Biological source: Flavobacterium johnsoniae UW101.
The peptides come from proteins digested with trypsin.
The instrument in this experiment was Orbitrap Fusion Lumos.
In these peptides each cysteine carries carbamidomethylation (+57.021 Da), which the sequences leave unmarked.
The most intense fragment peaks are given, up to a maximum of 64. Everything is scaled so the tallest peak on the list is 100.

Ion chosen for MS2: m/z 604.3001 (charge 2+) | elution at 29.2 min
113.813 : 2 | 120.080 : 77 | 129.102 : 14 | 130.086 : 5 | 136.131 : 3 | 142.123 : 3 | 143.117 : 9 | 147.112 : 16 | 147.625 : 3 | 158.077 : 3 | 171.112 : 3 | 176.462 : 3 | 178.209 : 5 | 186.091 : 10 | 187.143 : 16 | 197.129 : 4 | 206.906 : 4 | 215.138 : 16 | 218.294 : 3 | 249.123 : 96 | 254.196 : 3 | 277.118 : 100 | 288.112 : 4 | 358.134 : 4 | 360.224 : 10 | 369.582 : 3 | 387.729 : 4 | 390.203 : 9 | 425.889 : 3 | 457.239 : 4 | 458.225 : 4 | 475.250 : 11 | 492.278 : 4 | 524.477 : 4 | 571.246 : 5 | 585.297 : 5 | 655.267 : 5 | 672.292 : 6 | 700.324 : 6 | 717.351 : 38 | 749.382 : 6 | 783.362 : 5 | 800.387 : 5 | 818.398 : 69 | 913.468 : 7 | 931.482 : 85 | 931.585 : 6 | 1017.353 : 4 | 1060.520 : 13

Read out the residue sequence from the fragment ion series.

For the precursor at m/z 604.3001 in charge state 2+, the neutral mass is 1206.586 Da.

Stepping through the y ions from the C-terminus, beginning from water plus a proton (19.018):
y1 147.112: +128.094 = K
y3 360.224: +213.112 = a gap consistent with G + R, or N + V
y4 475.250: +115.026 = D
y6 717.351: +242.101 = a gap consistent with N + Q
y7 818.398: +101.047 = T
y8 931.482: +113.084 = L/I
y9 1060.520: +129.038 = E
How far from the last y ion to MH+? 147.07 = F

b ions read from the N-terminal end; the starting point is a proton (1.007):
b2 277.118: +276.111 = a gap consistent with E + F
b3 390.203: +113.085 = L/I

Together the steps give FELT[gap 242.101]D[gap 213.112]K, with each open stretch written as its mass. I and L are not distinguished.

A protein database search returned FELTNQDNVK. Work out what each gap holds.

Gap 242.101 -> NQ (242.102)
Gap 213.112 -> NV (213.111)
Peptide mass: 1206.588 Da (calculated).

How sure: near certain
Fragment annotation:
277.118: b(2)
249.123: a(2)
931.482: y(8)
120.080: imm F
818.398: y(7)
717.351: y(6)
215.138: internal-LT
147.112: y(1)
187.143: internal-LT-CO
129.102: y(1)-H2O
1060.520: y(9)
475.250: y(4)
360.224: y(3)
390.203: b(3)
913.468: y(8)-H2O
700.324: y(6)-NH3
800.387: y(7)-H2O
585.297: y(5)-H2O
130.086: y(1)-NH3
358.134: internal-NQD
457.239: y(4)-H2O
197.129: internal-LT-H2O
458.225: y(4)-NH3